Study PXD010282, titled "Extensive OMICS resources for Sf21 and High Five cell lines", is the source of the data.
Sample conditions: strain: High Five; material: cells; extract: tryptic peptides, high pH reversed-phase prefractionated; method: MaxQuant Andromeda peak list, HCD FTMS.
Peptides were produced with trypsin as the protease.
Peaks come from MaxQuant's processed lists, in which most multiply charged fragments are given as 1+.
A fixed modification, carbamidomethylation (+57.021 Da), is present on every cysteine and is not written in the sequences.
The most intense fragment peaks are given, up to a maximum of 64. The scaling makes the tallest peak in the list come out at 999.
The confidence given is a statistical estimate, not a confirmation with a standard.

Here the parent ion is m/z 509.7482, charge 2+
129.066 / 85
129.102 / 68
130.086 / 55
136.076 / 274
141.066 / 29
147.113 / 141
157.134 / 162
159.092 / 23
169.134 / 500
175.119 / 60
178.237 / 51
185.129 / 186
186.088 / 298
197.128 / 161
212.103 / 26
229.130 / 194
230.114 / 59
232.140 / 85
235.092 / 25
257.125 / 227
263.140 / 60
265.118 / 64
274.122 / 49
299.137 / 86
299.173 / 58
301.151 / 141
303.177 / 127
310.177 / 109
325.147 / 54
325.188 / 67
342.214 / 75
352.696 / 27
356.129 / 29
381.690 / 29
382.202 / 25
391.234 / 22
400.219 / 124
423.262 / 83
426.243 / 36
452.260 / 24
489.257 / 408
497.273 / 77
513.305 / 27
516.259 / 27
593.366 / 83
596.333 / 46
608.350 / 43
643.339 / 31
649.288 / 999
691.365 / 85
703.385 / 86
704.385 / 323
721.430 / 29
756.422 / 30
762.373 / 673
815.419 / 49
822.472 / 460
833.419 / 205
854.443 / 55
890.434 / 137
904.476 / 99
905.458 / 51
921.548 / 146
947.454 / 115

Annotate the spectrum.
y5 649.288, y6 762.373, y4 489.257, b3 186.088, b4 257.125, a4 229.130, internal AL 185.129, internal AL-CO 157.134, y8 890.434, y3 303.177, y9 947.454, y2 232.140, b2 129.066, y1 175.119, internal GGAL 299.173, y5²⁺ 325.147, internal LC 274.122, y6²⁺ 381.690, immonium W 159.092

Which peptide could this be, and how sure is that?
AGGALCWAGR (secure)

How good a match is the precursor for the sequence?
The theoretical value, m/z 509.7480, yields a relative error of +0.4 ppm.

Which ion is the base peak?
At m/z 649.288: y5, corresponding to the last 5 residues (CWAGR), charge 1+.

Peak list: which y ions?
y1, y2, y3, y4, y5, y6, y8 and y9.